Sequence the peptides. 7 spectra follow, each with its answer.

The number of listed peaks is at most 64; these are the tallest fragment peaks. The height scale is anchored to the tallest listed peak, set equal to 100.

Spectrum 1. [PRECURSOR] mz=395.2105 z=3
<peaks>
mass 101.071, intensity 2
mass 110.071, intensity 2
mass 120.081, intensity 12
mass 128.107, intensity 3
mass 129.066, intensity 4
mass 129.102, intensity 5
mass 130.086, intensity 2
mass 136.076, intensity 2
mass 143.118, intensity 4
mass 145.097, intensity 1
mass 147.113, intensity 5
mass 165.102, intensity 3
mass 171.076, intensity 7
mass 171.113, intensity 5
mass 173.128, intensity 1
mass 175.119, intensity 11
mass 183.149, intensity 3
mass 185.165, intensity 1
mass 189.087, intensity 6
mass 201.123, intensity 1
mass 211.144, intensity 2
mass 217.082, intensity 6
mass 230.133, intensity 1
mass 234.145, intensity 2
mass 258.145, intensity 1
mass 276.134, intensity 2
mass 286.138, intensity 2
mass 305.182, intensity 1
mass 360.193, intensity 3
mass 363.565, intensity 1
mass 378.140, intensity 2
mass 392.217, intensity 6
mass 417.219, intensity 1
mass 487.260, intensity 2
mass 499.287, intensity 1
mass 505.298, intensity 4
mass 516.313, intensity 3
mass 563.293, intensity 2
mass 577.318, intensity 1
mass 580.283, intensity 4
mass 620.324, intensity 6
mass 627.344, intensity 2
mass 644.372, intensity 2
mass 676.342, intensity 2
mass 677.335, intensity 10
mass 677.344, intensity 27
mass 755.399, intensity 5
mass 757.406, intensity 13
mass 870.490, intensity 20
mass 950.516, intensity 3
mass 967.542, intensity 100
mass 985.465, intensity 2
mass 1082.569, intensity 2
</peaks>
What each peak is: 175.119 = y1 +R, 487.260 = y5, 757.406 = y7 +NR, 870.490 = y8 +L, 967.542 = y9 +P, 1082.569 = y10 +D, 217.082 = b2 +TD, 950.516 = y9-NH3, 189.087 = a2, 286.138 = a3, 101.071 = internal-AG-CO, 129.066 = internal-AG, 183.149 = internal-PL-CO, 211.144 = internal-PL
Peptide: TDPLNRPSAGR
Certainty: very high
Calculated monoisotopic mass: 1182.6105 Da; Backbone bonds with an ion: 6 of 10; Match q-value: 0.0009

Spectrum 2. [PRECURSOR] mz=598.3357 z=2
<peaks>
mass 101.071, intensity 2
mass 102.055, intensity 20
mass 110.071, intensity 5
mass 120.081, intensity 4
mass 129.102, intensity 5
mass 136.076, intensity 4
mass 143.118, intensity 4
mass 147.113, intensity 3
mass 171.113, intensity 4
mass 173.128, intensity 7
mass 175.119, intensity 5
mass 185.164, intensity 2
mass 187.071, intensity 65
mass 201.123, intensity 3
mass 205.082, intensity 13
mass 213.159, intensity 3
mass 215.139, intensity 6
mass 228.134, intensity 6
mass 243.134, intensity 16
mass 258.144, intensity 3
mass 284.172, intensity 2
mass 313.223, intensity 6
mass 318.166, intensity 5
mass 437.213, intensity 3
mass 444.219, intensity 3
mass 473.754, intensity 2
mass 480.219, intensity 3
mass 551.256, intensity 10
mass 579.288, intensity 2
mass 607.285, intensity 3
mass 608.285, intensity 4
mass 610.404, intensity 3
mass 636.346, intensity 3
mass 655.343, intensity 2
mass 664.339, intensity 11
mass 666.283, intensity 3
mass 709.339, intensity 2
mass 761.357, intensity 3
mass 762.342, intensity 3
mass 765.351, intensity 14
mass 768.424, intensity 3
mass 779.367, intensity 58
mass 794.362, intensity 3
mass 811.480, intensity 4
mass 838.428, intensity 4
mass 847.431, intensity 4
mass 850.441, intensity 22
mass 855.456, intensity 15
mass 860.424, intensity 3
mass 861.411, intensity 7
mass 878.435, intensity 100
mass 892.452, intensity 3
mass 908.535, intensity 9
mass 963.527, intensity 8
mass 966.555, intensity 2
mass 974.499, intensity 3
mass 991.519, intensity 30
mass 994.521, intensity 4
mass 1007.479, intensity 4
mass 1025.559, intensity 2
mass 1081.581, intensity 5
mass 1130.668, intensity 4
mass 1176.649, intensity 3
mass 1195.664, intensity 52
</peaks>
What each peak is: 147.113 = y1 +K, 284.172 = y2 +H, 655.343 = y5 +EEL, 768.424 = y6 +I, 855.456 = y7 +S, 1025.559 = y9 +GI, 171.113 = b2 +LG, 228.134 = b3 +G, 129.102 = y1-H2O, 838.428 = y7-NH3, 143.118 = a2, 1195.664 = parent, 102.055 = immonium E, 110.071 = immonium H
Peptide: LGGISIEELHK
Certainty: high
Calculated monoisotopic mass: 1194.6608 Da; Backbone bonds with an ion: 7 of 10; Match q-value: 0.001

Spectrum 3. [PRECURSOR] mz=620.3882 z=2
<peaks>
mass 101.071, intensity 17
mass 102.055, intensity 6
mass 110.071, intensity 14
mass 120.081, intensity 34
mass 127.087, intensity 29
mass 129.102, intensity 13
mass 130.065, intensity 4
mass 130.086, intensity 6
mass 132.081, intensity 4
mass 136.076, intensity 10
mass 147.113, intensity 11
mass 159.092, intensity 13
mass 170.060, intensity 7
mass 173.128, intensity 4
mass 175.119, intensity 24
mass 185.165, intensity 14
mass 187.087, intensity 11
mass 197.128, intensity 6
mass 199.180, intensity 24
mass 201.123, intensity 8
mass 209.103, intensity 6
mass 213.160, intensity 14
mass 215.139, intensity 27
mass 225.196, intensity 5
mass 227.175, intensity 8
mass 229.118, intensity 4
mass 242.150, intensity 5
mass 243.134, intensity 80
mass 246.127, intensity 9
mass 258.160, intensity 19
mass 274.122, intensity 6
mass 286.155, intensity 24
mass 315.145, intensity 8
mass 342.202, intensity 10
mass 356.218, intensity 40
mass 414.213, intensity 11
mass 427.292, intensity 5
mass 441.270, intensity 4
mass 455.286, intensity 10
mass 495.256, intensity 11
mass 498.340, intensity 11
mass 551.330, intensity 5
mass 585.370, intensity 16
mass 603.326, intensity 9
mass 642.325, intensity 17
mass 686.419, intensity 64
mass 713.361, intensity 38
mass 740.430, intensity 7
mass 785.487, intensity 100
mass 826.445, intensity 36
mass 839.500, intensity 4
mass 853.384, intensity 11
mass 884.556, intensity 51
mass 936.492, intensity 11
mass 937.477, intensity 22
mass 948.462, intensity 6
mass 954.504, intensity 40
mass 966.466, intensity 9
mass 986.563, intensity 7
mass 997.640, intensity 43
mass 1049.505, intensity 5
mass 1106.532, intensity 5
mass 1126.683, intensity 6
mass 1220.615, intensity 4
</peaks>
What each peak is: 175.119 = y1 +R, 498.340 = y4 +PLL, 585.370 = y5 +S, 686.419 = y6 +T, 785.487 = y7 +V, 884.556 = y8 +V, 997.640 = y9 +L, 1126.683 = y10 +E, 243.134 = b2 +IE, 356.218 = b3 +L, 455.286 = b4 +V, 215.139 = a2, 427.292 = a4, 173.128 = internal-VT-CO, 185.165 = internal-LV-CO, 199.180 = internal-LL-CO, 201.123 = internal-VT, 213.160 = internal-LV, 227.175 = internal-LL, 342.202 = internal-ELV, 441.270 = internal-ELVV, 102.055 = immonium E
Peptide: IELVVTSPLLR
Certainty: very high
Calculated monoisotopic mass: 1238.7598 Da; Backbone bonds with an ion: 8 of 10; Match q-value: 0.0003

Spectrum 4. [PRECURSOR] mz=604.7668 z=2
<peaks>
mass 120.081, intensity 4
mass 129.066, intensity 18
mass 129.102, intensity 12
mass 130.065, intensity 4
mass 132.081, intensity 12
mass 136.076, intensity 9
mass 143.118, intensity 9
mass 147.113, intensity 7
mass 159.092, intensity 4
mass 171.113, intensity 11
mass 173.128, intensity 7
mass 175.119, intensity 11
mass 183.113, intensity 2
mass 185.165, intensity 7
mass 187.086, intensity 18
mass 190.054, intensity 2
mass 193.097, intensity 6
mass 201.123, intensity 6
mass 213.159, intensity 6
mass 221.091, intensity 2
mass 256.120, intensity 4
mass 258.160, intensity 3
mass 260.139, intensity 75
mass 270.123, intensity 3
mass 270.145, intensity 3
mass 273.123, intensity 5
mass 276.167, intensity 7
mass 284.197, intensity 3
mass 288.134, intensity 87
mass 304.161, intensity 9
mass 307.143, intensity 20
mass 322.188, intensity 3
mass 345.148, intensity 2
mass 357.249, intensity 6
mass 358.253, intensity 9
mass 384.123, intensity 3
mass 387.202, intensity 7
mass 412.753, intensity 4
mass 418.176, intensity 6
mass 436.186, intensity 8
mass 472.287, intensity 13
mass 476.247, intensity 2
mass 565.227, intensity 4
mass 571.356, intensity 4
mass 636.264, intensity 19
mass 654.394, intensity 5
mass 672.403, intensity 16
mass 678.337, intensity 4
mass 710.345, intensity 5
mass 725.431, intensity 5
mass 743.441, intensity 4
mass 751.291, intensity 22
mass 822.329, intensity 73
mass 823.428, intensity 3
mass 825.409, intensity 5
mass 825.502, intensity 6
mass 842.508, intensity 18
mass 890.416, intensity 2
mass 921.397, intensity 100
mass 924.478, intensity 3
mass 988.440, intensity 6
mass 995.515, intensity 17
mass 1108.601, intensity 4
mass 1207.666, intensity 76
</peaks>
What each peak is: 147.113 = y1 +K, 307.143 = y2 +C(cam), 436.186 = y3 +E, 565.227 = y4 +E, 636.264 = y5 +A, 751.291 = y6 +D, 822.329 = y7 +A, 921.397 = y8 +V, 288.134 = b2 +TW, 387.202 = b3 +V, 129.102 = y1-H2O, 418.176 = y3-H2O, 270.123 = b2-H2O, 260.139 = a2, 143.118 = internal-VA-CO, 171.113 = internal-VA, 159.092 = immonium W
Peptide: TWVADAEEC(cam)K
Certainty: very high
Calculated monoisotopic mass: 1207.5179 Da; Backbone bonds with an ion: 8 of 9; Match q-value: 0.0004

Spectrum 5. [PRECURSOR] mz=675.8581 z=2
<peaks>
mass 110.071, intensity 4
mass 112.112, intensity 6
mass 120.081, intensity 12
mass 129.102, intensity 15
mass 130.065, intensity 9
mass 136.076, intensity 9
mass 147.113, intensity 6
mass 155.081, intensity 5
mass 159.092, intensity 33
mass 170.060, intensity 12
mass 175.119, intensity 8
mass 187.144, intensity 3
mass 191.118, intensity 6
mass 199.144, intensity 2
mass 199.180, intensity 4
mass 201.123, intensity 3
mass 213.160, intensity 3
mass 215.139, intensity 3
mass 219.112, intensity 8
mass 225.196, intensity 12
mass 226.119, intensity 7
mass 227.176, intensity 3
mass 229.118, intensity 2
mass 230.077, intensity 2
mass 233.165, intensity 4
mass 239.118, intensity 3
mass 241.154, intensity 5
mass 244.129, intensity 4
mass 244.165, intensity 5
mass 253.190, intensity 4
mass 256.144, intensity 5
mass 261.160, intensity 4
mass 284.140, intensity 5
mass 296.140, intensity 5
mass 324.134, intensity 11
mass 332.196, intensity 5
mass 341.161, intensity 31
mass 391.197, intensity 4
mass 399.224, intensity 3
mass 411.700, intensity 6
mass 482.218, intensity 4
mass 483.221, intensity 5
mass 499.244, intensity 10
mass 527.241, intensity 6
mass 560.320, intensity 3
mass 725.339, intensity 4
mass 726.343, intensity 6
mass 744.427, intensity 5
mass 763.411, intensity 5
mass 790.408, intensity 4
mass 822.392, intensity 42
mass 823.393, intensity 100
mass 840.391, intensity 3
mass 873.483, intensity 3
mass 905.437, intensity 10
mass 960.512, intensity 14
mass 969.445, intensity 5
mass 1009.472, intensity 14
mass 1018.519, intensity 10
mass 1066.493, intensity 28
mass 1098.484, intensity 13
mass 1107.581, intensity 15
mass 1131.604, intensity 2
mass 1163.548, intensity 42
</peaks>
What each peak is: 147.113 = y1 +K, 560.320 = y4 +NWL, 873.483 = y7 +DVV, 960.512 = y8 +S, 1107.581 = y9 +F, 244.129 = b2 +DK, 391.197 = b3 +F, 905.437 = b8, 129.102 = y1-H2O, 226.119 = b2-H2O, 120.081 = immonium F, 159.092 = immonium W
Peptide: DKFSDVVNWLK
Certainty: very high
Calculated monoisotopic mass: 1349.6980 Da; Backbone bonds with an ion: 6 of 10; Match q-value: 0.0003

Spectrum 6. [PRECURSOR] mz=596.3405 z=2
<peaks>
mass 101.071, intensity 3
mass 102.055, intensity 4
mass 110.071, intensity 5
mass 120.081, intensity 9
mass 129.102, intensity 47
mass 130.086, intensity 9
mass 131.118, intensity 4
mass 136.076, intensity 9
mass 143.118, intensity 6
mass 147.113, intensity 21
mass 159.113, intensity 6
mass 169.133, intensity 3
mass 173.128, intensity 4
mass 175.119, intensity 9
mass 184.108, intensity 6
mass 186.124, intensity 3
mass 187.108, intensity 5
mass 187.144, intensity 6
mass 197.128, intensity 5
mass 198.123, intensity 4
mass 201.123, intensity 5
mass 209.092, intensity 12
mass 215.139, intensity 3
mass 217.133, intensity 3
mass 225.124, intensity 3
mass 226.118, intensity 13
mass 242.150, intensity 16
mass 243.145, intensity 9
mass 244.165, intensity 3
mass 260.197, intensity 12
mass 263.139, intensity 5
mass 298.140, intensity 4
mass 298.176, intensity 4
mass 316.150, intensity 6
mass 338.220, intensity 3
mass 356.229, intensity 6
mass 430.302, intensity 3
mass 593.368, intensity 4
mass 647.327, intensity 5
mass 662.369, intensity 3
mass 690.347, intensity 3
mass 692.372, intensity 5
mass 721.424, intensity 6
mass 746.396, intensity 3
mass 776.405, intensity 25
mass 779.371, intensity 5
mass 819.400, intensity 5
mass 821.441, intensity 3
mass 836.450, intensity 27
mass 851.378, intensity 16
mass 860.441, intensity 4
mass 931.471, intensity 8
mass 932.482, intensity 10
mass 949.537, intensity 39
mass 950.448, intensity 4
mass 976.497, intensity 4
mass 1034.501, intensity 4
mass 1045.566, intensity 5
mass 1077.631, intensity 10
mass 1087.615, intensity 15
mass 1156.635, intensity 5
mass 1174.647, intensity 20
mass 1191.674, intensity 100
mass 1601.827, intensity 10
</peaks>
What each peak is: 147.113 = y1 +K, 260.197 = y2 +L, 430.302 = y4 +GI, 593.368 = y5 +Y, 721.424 = y6 +Q, 836.450 = y7 +D, 949.537 = y8 +L, 1077.631 = y9 +K, 243.145 = b2 +NK, 356.229 = b3 +L, 819.400 = b7, 932.482 = b8 +I, 1045.566 = b9 +L, 129.102 = y1-H2O, 130.086 = y1-NH3, 226.118 = b2-NH3, 338.220 = b3-H2O, 1191.674 = parent, 101.071 = immonium Q, 136.076 = immonium Y
Peptide: NKLDQYGILK
Certainty: very high
Calculated monoisotopic mass: 1190.6659 Da; Backbone bonds with an ion: 9 of 9; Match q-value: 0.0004

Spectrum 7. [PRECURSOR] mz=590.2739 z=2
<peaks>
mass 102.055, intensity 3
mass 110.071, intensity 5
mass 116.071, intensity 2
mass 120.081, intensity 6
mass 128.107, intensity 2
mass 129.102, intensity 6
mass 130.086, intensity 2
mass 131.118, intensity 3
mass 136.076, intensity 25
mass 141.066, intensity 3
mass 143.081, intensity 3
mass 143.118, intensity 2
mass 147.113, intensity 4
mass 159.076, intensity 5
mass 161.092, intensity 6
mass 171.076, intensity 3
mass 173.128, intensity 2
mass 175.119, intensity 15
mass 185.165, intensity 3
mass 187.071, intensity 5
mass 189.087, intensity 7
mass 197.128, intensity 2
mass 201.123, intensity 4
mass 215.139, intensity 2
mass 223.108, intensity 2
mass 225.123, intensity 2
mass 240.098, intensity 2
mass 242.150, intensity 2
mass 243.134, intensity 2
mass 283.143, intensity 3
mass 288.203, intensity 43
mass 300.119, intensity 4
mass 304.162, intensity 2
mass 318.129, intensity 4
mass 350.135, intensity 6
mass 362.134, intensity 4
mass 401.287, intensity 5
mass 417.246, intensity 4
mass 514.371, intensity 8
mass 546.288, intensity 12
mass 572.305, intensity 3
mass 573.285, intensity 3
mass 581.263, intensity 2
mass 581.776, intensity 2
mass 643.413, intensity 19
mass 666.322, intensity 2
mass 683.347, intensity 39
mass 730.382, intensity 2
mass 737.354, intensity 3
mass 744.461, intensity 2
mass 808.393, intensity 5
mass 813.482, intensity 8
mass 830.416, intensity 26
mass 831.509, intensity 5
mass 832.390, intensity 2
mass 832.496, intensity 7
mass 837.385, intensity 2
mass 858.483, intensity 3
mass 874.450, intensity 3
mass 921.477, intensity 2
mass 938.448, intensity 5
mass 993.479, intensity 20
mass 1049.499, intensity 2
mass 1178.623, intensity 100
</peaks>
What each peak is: 175.119 = y1 +R, 304.162 = y2 +E, 417.246 = y3 +L, 546.288 = y4 +E, 683.347 = y5 +H, 830.416 = y6 +F, 993.479 = y7 +Y, 187.071 = b2 +GE, 350.135 = b3 +Y, 666.322 = y5-NH3, 159.076 = a2, 102.055 = immonium E, 110.071 = immonium H, 120.081 = immonium F, 136.076 = immonium Y
Peptide: GEYFHELER
Certainty: very high
Calculated monoisotopic mass: 1178.5356 Da; Backbone bonds with an ion: 7 of 8; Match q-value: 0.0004

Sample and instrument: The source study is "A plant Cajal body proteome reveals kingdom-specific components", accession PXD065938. The material is from Nicotiana benthamiana. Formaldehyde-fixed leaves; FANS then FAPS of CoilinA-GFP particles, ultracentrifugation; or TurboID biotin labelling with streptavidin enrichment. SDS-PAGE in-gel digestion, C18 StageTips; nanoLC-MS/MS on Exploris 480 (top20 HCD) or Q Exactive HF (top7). Enzymatic digestion was performed using trypsin. Processing: isotope clusters collapsed and converted to charge 1; other peaks left as measured.